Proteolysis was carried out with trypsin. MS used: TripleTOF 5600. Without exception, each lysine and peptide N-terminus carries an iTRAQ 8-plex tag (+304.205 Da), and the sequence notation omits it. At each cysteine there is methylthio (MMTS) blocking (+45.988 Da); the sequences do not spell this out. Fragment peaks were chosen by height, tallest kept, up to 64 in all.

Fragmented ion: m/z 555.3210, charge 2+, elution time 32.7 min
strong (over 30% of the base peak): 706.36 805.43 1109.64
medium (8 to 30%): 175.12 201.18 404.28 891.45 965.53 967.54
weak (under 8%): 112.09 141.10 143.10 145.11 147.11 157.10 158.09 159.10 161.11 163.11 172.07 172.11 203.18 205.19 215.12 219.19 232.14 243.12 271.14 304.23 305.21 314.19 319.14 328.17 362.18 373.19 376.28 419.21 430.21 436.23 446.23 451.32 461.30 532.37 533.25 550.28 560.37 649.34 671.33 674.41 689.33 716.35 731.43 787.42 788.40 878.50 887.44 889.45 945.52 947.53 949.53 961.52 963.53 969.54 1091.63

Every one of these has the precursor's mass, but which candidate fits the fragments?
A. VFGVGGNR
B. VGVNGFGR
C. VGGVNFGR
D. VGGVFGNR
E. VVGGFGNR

(B)
Per candidate, the matched b and y ions number 3 for A, 12 for B, 8 for C, 5 for D and 5 for E.

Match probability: 0.99
Labelled peaks: 112.09: immonium R-NH3, 158.09: y1-NH3, 175.12: y1, 215.12: y2-NH3, 232.14: y2, 271.14: internal GVN, 305.21: tag ion, 319.14: internal NGF, 362.18: y3-NH3, 376.28: a1, 404.28: b1, 419.21: y4-NH3, 436.23: y4, 461.30: b2, 532.37: a3, 533.25: y5-NH3, 550.28: y5, 560.37: b3, 649.34: y6, 674.41: b4, 689.33: y7-NH3, 706.36: y7, 731.43: b5, 878.50: b6, 1109.64: prec